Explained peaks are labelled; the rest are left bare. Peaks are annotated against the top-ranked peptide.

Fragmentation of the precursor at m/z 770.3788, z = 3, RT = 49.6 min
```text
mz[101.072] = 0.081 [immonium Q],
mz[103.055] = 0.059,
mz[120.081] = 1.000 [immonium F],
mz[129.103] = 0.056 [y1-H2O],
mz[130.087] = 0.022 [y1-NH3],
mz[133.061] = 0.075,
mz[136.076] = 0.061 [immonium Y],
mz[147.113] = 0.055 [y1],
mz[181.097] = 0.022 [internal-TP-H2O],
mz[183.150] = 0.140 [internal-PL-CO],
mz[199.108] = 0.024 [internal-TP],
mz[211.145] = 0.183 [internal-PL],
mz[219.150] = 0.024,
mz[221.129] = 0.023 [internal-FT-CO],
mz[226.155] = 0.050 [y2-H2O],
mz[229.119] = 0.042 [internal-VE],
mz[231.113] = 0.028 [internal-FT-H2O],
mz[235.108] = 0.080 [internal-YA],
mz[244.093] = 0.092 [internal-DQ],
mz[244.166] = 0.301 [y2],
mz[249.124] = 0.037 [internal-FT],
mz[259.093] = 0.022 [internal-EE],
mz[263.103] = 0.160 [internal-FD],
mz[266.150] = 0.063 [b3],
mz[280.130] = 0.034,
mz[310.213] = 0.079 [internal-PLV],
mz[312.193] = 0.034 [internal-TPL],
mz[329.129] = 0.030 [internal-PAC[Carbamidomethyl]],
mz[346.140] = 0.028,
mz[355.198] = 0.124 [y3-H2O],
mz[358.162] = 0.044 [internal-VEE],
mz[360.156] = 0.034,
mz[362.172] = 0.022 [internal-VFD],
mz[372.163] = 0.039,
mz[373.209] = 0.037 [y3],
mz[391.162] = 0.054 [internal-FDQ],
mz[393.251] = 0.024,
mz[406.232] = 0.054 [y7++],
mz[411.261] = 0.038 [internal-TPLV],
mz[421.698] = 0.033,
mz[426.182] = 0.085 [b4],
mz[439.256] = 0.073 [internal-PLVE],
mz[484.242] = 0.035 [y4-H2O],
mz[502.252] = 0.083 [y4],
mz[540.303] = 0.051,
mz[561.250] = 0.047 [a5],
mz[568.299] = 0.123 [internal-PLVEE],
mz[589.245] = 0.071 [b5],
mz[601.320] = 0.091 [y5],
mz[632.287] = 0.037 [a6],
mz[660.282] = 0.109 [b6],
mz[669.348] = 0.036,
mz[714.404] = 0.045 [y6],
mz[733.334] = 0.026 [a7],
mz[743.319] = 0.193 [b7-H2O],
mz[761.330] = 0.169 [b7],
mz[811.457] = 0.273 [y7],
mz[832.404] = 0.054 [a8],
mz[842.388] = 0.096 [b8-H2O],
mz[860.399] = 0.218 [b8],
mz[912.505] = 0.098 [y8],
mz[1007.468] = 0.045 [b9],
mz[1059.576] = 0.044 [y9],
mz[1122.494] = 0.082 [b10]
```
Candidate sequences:
* PPAC[Carbamidomethyl]YATVFDQFTPLVEEPK (99%)
Modified residues: carbamidomethylation on C4; Chemical formula: C107H157N23O32S; Monoisotopic mass: 2308.1086 Da; Share of listed intensity explained: 92%; Taxon: Equus caballus; Neutral mass: 2308.115 Da; Peptide ends: one end was not made by the enzyme; Residues the ladder does not order: P1-A3

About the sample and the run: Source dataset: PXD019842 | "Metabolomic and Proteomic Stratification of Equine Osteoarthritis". In terms of species, the sample is from Equus caballus. The sample: material: synovial fluid; extract: native (no depletion). Digestion was done with trypsin. What were the spectra measured on? Q Exactive.